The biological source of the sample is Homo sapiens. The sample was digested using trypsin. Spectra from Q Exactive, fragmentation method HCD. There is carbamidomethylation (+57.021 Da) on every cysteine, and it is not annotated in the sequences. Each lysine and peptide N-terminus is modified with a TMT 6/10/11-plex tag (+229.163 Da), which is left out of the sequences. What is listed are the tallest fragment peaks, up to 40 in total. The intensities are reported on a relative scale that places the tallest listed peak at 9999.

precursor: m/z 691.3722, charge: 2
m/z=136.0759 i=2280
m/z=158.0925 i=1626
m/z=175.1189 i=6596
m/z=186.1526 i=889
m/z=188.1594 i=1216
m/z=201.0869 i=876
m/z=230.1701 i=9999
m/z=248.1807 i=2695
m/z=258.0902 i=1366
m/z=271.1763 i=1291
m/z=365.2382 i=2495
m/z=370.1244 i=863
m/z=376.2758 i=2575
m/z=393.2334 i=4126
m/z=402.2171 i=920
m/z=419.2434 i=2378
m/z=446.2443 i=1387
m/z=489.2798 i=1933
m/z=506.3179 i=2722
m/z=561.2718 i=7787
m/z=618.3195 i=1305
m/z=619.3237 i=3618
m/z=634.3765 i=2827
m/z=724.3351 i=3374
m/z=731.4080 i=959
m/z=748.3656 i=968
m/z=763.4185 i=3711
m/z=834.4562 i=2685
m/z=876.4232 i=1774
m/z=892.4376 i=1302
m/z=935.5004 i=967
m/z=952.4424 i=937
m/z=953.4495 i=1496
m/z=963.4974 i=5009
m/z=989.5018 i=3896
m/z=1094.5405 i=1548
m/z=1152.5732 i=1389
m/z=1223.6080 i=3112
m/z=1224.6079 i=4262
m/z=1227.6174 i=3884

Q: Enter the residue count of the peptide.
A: Peptide length = 9 residues.

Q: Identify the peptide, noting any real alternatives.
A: YIQEAEMLR
Match confidence: 99%

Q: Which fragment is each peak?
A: 175.1189 y1+ | 419.2434 y3+ | 619.3237 y5+ | 748.3656 y6+ | 876.4232 y7+ | 989.5018 y8+ | 393.2334 b1+ | 506.3179 b2+ | 634.3765 b3+ | 763.4185 b4+ | 834.4562 b5+ | 963.4974 b6+ | 1094.5405 b7+ | 158.0925 y1-NH3+ | 271.1763 y2-NH3+ | 402.2171 y3-NH3+ | 365.2382 a1+ | 935.5004 a6+ | 201.0869 EA internal | 136.0759 imm Y | 230.1701 tag ion
Looks chimeric with: TDDYLDQPCLETVNR (3+), giving 446.2443 b2+ | 489.2798 y4+ | 561.2718 b3+ | 618.3195 y5+ | 724.3351 b4+ | 731.4080 y6+ | 952.4424 b6+